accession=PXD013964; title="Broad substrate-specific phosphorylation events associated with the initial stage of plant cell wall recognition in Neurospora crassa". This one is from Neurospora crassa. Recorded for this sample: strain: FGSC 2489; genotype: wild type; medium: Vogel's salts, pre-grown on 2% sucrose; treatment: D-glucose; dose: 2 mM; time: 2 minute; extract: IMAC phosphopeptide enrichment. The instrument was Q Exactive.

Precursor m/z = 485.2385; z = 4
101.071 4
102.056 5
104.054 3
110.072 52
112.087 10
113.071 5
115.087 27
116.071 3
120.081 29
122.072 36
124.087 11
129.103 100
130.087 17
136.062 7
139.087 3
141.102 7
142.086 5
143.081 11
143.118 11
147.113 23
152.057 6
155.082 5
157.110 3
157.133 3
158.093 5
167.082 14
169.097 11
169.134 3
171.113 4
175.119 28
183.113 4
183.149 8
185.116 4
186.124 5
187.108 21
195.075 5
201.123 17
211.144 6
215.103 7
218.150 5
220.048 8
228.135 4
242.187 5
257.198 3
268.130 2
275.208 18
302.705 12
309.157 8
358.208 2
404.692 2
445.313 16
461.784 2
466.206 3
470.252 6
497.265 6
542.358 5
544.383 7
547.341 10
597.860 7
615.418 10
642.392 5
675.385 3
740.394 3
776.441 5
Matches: unassigned